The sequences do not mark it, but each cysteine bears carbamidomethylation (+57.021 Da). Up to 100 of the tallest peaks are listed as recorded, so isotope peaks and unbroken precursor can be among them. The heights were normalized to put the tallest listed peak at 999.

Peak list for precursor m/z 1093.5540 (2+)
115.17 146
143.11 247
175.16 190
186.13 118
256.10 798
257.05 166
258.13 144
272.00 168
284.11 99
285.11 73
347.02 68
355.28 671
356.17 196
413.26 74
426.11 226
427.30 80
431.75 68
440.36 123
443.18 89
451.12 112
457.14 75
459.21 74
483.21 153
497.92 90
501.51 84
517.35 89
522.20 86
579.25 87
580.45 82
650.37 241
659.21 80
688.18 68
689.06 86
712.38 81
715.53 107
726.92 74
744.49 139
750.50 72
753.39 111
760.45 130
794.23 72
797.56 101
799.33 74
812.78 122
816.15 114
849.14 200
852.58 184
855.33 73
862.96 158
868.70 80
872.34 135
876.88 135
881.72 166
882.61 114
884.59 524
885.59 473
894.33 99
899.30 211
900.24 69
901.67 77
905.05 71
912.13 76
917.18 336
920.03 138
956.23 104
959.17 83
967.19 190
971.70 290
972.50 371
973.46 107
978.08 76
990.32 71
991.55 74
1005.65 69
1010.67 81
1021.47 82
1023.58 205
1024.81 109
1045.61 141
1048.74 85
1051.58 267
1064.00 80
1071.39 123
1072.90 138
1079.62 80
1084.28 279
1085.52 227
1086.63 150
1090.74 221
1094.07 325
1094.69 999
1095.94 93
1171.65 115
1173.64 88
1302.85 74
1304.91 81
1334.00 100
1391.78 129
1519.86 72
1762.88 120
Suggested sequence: (carb)-VIVAGGQESMSLSPHAQYLR
Estimated confidence: good, 90%
Monoisotopic mass: 2185.0950 Da
Share of listed intensity explained: 29%
Cleavages seen: 12 of 19
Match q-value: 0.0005
Observed mass: 2185.093 Da
What each peak is:
115.17,a1
143.11,b1
175.16,y1
256.10,b2
355.28,b3
356.17,b3 M+1
426.11,b4
427.30,b4 M+1
451.12,y3
483.21,b5
522.20,b6-H2O
579.25,y4
650.37,y5
797.56,b8
852.58,y15²⁺
884.59,y7 or b9
971.70,y8
1171.65,y10

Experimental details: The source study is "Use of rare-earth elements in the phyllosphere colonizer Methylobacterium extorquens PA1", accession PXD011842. Sample origin: Methylorubrum extorquens PA1. The sample: strain: PA1; material: bacterial cells. Proteins were digested with trypsin. These are HCD spectra acquired on Orbitrap Fusion. Fragments were measured at unit resolution, so match them within 0.5 m/z.